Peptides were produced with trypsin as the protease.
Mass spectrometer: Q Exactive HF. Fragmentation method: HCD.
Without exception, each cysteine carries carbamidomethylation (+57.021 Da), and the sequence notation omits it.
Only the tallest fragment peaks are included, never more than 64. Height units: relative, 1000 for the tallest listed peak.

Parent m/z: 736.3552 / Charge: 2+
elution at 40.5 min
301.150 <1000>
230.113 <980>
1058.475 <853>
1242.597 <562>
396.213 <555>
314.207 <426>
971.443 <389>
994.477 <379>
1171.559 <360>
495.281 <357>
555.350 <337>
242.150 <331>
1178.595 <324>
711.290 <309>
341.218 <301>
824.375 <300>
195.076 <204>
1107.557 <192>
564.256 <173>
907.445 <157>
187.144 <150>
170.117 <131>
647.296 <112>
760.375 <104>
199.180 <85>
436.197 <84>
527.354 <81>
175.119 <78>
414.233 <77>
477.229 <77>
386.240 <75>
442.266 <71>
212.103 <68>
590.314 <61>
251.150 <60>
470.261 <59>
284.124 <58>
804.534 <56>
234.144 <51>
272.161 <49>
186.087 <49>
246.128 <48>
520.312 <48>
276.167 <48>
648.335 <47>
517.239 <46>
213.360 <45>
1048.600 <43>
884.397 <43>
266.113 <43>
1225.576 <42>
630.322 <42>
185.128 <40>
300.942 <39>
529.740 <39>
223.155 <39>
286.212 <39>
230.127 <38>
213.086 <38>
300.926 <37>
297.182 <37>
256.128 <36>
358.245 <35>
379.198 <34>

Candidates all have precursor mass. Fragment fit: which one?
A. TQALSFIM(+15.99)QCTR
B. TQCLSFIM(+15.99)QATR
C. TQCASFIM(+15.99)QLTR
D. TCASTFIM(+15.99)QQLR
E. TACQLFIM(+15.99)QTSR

A; TQALSFIM(+15.99)QCTR. The b and y ions that match come to 15 for A, 4 for B, 4 for C, 1 for D and 1 for E.

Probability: 0.99
Marked peaks: 175.119 y1, 185.128 int AL, 212.103 b2-18, 213.086 b2-17, 230.113 b2, 272.161 int ALS, 276.167 y2, 284.124 b3-17, 301.150 b3, 386.240 a4, 414.233 b4, 436.197 y3, 529.740 y8^2+, 564.256 y4, 630.322 b6-18, 647.296 y5-64, 648.335 b6, 711.290 y5, 760.375 y6-64, 824.375 y6, 907.445 y7-64, 971.443 y7, 994.477 y8-64, 1058.475 y8, 1107.557 y9-64, 1171.559 y9, 1178.595 y10-64, 1225.576 y10-17, 1242.597 y10